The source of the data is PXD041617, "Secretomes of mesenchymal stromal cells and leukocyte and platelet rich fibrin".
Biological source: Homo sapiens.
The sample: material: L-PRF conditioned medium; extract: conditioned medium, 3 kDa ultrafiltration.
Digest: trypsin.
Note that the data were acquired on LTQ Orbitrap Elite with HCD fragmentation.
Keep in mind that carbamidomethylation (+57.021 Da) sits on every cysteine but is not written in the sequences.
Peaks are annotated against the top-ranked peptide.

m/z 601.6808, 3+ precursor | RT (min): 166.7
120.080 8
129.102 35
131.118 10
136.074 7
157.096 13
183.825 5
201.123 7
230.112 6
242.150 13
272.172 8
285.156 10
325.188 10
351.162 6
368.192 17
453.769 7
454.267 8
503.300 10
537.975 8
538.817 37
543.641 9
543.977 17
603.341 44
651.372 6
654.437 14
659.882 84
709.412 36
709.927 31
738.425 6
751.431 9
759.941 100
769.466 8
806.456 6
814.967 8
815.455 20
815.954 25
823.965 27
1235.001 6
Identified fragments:
- a_1, 129.10
- b_1, 157.10
- int(TV), 201.12
- int(QT), 230.11
- y_2, 272.17
- b_2, 285.16
- b_3-H2O, 368.19
- y_7++, 453.77
- y_7++ 13C, 454.27
- y_8++, 503.30
- y_9++, 538.82
- y_10++, 603.34
- y_11-NH3++, 651.37
- y_5, 654.44
- y_11++, 659.88
- y_12++, 709.41
- y_13-NH3++, 751.43
- y_13++, 759.94
- y_6, 769.47
- b_14-NH3++, 806.46
- b_14++, 814.97
- y_14-NH3++, 815.46
- y_14-NH3++ 13C, 815.95
- y_14++, 823.97
Peptide candidates:
#1 [+43.0058]-LQTVLEAVHDLLRPR	fairly high
Modified residues: carbamylation on the N-terminus | Calculated monoisotopic mass: 1802.0163 Da | Bonds covered: 12 of 14 | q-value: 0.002 | From protein: Beta-parvin (PARVB, Q9HBI1) | Protein's organism: Homo sapiens | Stretches of unproven order: L11-R13